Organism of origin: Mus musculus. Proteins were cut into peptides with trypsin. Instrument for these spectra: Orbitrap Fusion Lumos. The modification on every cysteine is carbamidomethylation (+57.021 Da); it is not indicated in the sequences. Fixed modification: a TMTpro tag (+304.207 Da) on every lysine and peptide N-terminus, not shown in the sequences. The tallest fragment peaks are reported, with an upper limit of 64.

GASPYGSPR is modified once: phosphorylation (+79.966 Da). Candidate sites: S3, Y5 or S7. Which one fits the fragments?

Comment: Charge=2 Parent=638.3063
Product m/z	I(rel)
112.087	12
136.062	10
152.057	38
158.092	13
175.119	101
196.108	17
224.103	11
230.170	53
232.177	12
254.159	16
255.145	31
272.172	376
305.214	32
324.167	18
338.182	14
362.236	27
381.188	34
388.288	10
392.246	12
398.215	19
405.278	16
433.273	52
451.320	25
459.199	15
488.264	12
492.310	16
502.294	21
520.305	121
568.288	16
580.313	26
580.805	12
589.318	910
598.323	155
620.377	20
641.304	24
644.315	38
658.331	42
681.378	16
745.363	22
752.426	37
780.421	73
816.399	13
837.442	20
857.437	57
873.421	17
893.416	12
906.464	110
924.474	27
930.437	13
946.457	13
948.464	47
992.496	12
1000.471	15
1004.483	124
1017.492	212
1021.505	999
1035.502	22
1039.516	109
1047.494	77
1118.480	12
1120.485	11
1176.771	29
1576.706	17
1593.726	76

S7 accounts for b5 at 780.421 and b6 at 837.442, which Y5 cannot do. The site that agrees with b3 at 520.305, b5 at 780.421 and b6 at 837.442 is S7 and not S3. Assigned site S7: GASPYGS(+79.97)PR.

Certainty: 99%
Fragment annotation: [(589.32, "prec-98(2+)"), (272.17, "y2"), (520.31, "b3"), (906.46, "b7-98"), (175.12, "y1"), (780.42, "b5"), (433.27, "b2"), (658.33, "y6-98"), (752.43, "a5"), (305.21, "tag ion"), (255.15, "y2-17"), (362.24, "b1"), (745.36, "y7-98"), (502.29, "b3-18"), (837.44, "b6"), (398.22, "y4-98"), (492.31, "a3"), (254.16, "y2-18"), (405.28, "a2"), (158.09, "y1-17"), (816.40, "y8-98"), (112.09, "immonium R-17")]